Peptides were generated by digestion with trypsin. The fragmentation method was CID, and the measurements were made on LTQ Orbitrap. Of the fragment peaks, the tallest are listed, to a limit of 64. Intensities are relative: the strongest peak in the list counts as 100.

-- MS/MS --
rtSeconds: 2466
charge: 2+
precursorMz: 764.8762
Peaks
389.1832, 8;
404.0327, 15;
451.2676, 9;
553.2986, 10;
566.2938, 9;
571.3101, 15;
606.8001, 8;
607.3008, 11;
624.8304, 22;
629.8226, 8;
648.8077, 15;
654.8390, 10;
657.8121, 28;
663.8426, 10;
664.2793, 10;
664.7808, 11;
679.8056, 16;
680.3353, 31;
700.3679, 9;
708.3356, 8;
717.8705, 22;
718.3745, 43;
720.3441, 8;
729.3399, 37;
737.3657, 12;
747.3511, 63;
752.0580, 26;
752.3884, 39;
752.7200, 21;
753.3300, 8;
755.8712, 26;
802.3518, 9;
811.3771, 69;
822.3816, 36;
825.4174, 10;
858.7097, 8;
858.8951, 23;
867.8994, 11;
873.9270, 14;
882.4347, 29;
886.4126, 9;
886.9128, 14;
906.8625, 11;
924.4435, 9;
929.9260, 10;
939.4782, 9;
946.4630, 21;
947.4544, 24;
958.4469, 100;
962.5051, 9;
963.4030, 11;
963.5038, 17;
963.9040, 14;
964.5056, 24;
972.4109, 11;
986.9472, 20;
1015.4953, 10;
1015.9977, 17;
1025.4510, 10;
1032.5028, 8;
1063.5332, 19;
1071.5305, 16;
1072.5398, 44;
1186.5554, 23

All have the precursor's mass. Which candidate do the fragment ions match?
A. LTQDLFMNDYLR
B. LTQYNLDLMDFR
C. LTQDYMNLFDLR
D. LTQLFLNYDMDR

LTQDLFMNDYLR, choice A. Matched b and y ions by option: 11 for A, 3 for B, 4 for C and 3 for D.

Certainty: very strong, 99%
Ion assignments: 451.27 y3 | 553.30 b5-H2O | 566.29 y4 | 571.31 b5 | 648.81 y10-H2O(2+) | 657.81 y10(2+) | 680.34 y5 | 700.37 b6-H2O | 708.34 y11(2+) | 718.37 b6 | 755.87 precursor-H2O(2+) | 811.38 y6 | 958.45 y7 | 1071.53 y8 | 1186.56 y9